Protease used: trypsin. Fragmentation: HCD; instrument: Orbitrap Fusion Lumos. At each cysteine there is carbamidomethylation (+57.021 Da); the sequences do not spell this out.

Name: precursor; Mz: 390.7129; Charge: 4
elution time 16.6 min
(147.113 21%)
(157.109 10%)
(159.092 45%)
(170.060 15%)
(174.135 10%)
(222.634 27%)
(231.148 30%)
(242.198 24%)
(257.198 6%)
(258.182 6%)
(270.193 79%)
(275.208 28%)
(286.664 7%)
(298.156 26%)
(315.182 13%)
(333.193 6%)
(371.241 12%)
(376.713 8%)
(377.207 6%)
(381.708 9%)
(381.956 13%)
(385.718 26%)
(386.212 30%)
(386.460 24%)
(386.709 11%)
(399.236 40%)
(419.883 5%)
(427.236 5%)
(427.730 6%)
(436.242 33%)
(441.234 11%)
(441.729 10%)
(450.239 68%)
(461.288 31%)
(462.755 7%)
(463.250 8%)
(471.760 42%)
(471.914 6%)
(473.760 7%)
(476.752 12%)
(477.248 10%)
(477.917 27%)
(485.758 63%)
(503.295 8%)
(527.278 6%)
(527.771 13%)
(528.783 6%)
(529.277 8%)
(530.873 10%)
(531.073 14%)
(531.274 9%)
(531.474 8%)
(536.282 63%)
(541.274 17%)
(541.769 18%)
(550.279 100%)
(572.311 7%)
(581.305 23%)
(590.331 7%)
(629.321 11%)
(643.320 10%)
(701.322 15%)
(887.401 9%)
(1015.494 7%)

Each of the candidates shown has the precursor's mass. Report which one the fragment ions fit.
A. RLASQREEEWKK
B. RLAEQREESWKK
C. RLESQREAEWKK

The answer is C. Compare the matched b and y ions: 10 for A, 8 for B and 15 for C.

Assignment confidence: confident, 99%
Ions assigned:
550.279,b9(2+)
270.193,b2
450.239,b7(2+)
485.758,b8(2+)
159.092,W immonium
399.236,b3
461.288,y3
231.148,y3(2+)
386.212,precursor-H2O(4+)
275.208,y2
222.634,y3-NH3(2+)
385.718,b6(2+)
242.198,a2
386.460,precursor-NH3(4+)
581.305,y9(2+)
147.113,y1
541.769,b9-NH3(2+)
541.274,b9-H2O(2+)
315.182,int(WK)
476.752,b8-H2O(2+)
371.241,a3
441.234,b7-H2O(2+)
386.709,precursor-NH3(4+) 13C
441.729,b7-NH3(2+)
477.248,b8-NH3(2+)
643.320,b10(2+)
529.277,y8-NH3(2+)
376.713,b6-H2O(2+)
473.760,y7(2+)
286.664,y4-H2O(2+)
590.331,y4
257.198,y2-H2O
377.207,b6-NH3(2+)
471.914,b11(3+)
528.783,y8-H2O(2+)
258.182,y2-NH3